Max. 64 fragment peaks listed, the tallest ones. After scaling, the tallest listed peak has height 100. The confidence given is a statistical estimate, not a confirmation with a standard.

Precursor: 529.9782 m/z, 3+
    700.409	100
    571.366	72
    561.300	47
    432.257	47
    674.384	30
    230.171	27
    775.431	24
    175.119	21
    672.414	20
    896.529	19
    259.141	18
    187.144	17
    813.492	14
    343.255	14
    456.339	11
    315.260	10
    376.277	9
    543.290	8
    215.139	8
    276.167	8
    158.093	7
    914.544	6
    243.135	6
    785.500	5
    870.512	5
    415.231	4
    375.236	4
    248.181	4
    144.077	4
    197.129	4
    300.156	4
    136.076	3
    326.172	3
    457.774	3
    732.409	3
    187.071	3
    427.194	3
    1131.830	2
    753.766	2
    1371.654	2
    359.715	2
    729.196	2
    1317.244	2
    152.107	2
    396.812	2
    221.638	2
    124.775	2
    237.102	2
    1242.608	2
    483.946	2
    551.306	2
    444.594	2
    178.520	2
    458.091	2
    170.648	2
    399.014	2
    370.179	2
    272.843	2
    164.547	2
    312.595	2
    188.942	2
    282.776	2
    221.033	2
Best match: (tmt)-LLDELTLEGVTR
Est. probability: 0.99
Other contenders: none found
Modified residues: a TMT 6/10/11-plex tag on the N-terminus
Elemental formula: C67[13C]4H123N16[15N]O23
Precursor error: +2.9 ppm
Explained intensity: 86%
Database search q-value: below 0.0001
From protein: NAD-dependent protein deacetylase sirtuin-2 (Sirt2, Q8VDQ8)
Species: Mus musculus
Neutral mass: 1586.913 Da
Order not fixed by the main ion series: none
Ions assigned: {"y1": 175.119, "y2": 276.167, "y3": 375.236, "y4": 432.257, "y5": 561.300, "y6": 674.384, "y7": 775.431, "b1": 343.255, "b2": 456.339, "b3": 571.366, "b4": 700.409, "b5": 813.492, "b6": 914.544, "y1-NH3": 158.093, "y2-NH3": 259.141, "y4-NH3": 415.231, "y5-H2O": 543.290, "y8-H2O": 870.512, "b6-H2O": 896.529, "a1": 315.260, "a4": 672.414, "a5": 785.500, "int. EG": 187.071, "int. LT-CO": 187.144, "int. LT-H2O": 197.129, "int. LT": 215.139, "int. EL": 243.135, "int. LEG": 300.156, "whole tag": 230.171}

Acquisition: Taxonomy: Mus musculus. Recorded for this sample: material: spinal cord, Triton X-100 insoluble fraction; extract: 0.5% Triton X-100 insoluble fraction. For digestion, trypsin was used. Acquired on Orbitrap Fusion Lumos.